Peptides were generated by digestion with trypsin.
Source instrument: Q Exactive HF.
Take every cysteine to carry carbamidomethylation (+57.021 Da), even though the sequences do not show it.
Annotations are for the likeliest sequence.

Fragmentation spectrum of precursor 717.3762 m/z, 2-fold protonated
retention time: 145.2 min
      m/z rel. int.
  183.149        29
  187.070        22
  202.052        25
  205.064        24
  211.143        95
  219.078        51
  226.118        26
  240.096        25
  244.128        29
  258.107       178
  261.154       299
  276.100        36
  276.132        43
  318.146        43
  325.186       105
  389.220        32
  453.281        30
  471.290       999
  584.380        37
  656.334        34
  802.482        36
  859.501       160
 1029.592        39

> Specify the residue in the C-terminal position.
That is lysine (K).

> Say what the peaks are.
261.154 -> y2 | 471.290 -> y4 | 584.380 -> y5 | 802.482 -> y7 | 859.501 -> y8 | 1029.592 -> y10 | 187.070 -> b2 | 258.107 -> b3 | 244.128 -> y2-NH3 | 453.281 -> y4-H2O | 240.096 -> b3-H2O | 183.149 -> IP-CO internal | 205.064 -> M[Oxidation]G internal | 211.143 -> IP internal | 219.078 -> AM[Oxidation] internal | 276.100 -> AM[Oxidation]G internal | 276.132 -> GFA internal | 318.146 -> M[Oxidation]GI internal | 325.186 -> PIN internal

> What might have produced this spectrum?
  ADAM[Oxidation]GIGFAIPINK (confident)

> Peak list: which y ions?
y2, y4, y5, y7, y8 and y10.

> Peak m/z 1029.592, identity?
mz=1029.592; ion=y10; description=the last 10 residues (GIGFAIPINK), charge 1+

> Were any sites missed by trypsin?
There are none.

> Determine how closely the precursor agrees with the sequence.
The error is -0.4 ppm, given a calculated m/z of 717.3765.